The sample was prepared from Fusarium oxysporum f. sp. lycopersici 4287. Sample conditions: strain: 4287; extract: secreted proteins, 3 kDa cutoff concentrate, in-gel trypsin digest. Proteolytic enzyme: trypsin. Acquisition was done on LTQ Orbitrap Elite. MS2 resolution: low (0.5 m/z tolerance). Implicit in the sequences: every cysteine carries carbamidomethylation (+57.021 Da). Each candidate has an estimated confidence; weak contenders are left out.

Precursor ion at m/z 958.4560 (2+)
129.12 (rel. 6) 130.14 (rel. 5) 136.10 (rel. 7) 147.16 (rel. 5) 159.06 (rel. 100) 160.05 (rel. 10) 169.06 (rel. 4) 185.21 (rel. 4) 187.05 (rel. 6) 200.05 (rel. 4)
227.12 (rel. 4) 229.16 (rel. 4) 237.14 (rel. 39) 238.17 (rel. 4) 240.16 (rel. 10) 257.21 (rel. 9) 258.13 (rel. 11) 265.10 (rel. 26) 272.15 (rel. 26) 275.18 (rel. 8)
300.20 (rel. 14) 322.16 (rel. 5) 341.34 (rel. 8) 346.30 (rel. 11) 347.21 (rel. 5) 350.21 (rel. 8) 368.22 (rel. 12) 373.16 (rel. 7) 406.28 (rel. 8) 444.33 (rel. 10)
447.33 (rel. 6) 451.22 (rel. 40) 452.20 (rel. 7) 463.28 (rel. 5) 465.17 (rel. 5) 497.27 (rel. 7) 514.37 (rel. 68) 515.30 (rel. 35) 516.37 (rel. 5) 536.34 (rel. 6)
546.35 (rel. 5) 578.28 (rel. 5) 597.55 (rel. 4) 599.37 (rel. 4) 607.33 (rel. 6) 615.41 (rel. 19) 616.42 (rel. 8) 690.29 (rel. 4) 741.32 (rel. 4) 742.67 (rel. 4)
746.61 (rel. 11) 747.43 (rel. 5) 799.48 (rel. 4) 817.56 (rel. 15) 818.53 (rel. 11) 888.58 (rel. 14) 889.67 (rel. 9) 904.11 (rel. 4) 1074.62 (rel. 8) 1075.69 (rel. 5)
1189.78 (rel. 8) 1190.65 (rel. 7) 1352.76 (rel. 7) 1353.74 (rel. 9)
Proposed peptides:
  TYWIYDWAAMTPAAQK, probability 0.99
PTMs: none; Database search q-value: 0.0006; Source protein: Uncharacterized protein (FOXG_17014, A0A0J9WBF3); Species: Fusarium oxysporum; Neutral mass: 1914.897 Da
Matched peaks: 129.12 (y1-H2O) | 136.10 (Imm-Y) | 147.16 (y1) | 159.06 (Imm-W) | 237.14 (a2) | 257.21 (y2-H2O) | 258.13 (y2-NH3) | 265.10 (b2) | 275.18 (y2) | 346.30 (y3) | 451.22 (b3) | 452.20 (b3 iso1) | 497.27 (y5-NH3) | 514.37 (y5) | 536.34 (a4) | 546.35 (b4-H2O) | 597.55 (y6-H2O) | 615.41 (y6) | 616.42 (y6 iso1) | 746.61 (y7) | 747.43 (y7 iso1) | 799.48 (y8-H2O) | 817.56 (y8) | 888.58 (y9) | 889.67 (y9 iso1) | 1074.62 (y10) | 1075.69 (y10 iso1) | 1189.78 (y11) | 1190.65 (y11 iso1) | 1352.76 (y12)